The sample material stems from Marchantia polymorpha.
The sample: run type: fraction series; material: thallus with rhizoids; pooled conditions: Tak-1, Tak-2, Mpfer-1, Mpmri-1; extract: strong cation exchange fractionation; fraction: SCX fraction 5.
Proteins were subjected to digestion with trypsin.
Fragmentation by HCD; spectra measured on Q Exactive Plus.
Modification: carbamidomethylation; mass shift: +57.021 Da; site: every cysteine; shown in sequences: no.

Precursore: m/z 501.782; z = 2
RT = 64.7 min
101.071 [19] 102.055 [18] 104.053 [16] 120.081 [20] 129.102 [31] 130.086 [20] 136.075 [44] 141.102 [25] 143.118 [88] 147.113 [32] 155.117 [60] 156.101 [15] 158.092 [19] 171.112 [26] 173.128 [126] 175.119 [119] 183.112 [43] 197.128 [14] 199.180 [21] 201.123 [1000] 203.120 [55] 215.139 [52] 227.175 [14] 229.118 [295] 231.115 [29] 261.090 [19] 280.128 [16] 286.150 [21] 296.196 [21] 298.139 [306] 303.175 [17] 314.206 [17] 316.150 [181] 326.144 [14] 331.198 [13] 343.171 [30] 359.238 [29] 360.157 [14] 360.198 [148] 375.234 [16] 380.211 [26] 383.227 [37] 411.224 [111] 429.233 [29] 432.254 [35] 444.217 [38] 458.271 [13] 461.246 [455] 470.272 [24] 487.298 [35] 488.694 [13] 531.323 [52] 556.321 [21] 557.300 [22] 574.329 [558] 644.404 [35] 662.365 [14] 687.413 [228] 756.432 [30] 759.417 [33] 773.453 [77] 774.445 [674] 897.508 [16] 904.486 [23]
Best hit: DLSLITGQR [firm, 99%]
Elemental formula: C42H75N13O15 | Calculated monoisotopic mass: 1001.5506 Da | Intensity explained: 79% | Species: Marchantia polymorpha | Residues the ladder does not order: D1-L2
What each peak is:
imm. Q 101.07
y1-NH3 158.09
y1 175.12
internal IT-H2O 197.13
internal LI-CO 199.18
a2 201.12
internal IT 215.14
internal LI 227.18
b2 229.12
y2-NH3 286.15
internal LSL-H2O 296.20
b3-H2O 298.14
y2 303.18
internal LSL 314.21
b3 316.15
y3-NH3 343.17
y3 360.20
b4-H2O 411.22
b4 429.23
y4-NH3 444.22
y4 461.25
y5-H2O 556.32
y5-NH3 557.30
y5 574.33
y6 687.41
y7-H2O 756.43
y7 774.45